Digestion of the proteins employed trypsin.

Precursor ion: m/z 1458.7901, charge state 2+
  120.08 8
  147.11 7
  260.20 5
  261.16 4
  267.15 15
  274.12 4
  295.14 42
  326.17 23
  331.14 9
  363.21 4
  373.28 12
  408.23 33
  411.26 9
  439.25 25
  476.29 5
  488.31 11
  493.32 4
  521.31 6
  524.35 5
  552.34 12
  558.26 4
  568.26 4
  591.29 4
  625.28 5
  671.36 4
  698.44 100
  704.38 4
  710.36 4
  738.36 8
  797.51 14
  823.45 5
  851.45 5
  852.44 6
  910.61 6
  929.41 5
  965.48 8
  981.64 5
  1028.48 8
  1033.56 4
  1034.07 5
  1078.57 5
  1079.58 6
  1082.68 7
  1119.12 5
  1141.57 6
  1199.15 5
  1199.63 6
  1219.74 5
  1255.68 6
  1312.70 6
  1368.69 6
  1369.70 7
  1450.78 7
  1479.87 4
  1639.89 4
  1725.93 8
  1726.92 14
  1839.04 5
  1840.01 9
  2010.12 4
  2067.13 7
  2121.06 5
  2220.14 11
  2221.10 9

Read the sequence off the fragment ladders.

Precursor m/z 1458.7901, charge 2+, neutral mass 2915.566 Da.

y series, C-terminal residue first, counted from water plus a proton (19.018):
y1 147.11: +128.09 = K
y2 260.20: +113.09 = L/I
y3 373.28: +113.08 = L/I
y4 488.31: +115.03 = D
y6 698.44: +210.13 = a gap, perhaps L/I + P
y7 797.51: +99.07 = V
y8 910.61: +113.10 = L/I
y9 981.64: +71.03 = A
y10 1082.68: +101.04 = T
y11 1219.74: +137.06 = H
y ion 1725.93: +506.19 = a gap (residues unknown)
Step from the last y ion to MH+: 1190.64 = a gap (residues unknown)

Here is the b series, read from the N-terminus and starting from a proton (1.007):
b2 295.14: +294.13 = a gap consistent with F + F
b3 408.23: +113.09 = L/I
b4 521.31: +113.08 = L/I
b6 738.36: +217.05 = a gap, perhaps C(+57.02) + G
b7 851.45: +113.09 = L/I
b ion 965.48: +114.03 = a gap consistent with N, or G + G
b ion 1078.57: +113.09 = L/I

The complement of y 1725.93 lies 113.08 from b 1078.57: L/I

From these steps alone: [gap 294.13]LL[gap 217.05]L[gap 114.03]LL[gap 506.19]HTALV[gap 210.13]DLLK. Leu and Ile weigh the same, so both are written L.

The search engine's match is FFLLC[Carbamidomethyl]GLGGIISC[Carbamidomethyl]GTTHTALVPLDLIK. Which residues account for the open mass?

294.13 = FF (calculated 294.137)
217.05 = C[Carbamidomethyl]G (calculated 217.052)
114.03 = GG (calculated 114.043)
506.19 = SC[Carbamidomethyl]GTT (calculated 506.179)
210.13 = PL (calculated 210.137)
Calculated mass 2915.565 Da; observed 2915.566 Da.

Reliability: very strong
Explained peaks:
147.11: y1
260.20: y2
373.28: y3
488.31: y4
698.44: y6
797.51: y7
910.61: y8
981.64: y9
1082.68: y10
1219.74: y11
1725.93: y16
1033.56: y20²⁺
295.14: b2
408.23: b3
521.31: b4
738.36: b6
851.45: b7
965.48: b9
1078.57: b10
267.15: a2
493.32: a4
710.36: a6
823.45: a7
261.16: int(FL)
274.12: int(LC[Carbamidomethyl])
326.17: int(PLD)
331.14: int(LC[Carbamidomethyl]G)
439.25: int(PLDL)
552.34: int(PLDLI)
120.08: Imm-F
1034.07: y20²⁺ isotope
1079.58: b10 isotope
1726.92: y16 isotope